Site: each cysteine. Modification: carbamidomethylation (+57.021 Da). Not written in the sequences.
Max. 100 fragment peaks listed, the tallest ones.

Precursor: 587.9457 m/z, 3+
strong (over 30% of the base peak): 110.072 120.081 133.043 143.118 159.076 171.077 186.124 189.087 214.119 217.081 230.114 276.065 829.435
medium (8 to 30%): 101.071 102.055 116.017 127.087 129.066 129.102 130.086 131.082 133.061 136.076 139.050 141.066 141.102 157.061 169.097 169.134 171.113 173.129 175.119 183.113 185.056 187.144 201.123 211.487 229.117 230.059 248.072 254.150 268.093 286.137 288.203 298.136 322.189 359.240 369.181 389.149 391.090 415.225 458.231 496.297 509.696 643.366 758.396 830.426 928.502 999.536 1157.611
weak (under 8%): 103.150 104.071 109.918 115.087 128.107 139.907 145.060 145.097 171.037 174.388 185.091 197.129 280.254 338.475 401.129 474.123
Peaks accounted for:
imm(H) 110.072
imm(F) 120.081
imm(C(cam)) 133.043
y1 175.119
a2 189.087
b2 217.081
internal-SAA 230.114
y2 288.203
y5^2 322.189
y3 359.240
internal-CDL 389.149
internal-DCD 391.090
y7^2 415.225
b4-H2O 474.123
y4 496.297
y5 643.366
y6 758.396
y7 829.435
y8 928.502
y9 999.536
y11 1157.611
Leading candidate: TDCDLSAAVADFHALR (prob. 0.99)
Mods: only the fixed ones | Theoretical neutral mass: 1760.8152 Da | Mass error: +0.0 ppm | Share of listed intensity explained: 37% | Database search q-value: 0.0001 | Taxon: Cupriavidus necator

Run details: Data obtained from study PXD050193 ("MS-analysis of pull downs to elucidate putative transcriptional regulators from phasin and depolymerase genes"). The sample was obtained from Cupriavidus necator H16. The sample: strain: Re2058/pCB113 (derived from H16); material: promoter pull-down eluate from crude protein extract; medium: mineral salts medium with canola oil and urea; treatment: promoter DNA pull-down. The protease here was trypsin. Data acquired on Q Exactive HF. Peaks come from MaxQuant's processed lists, in which most multiply charged fragments are given as 1+.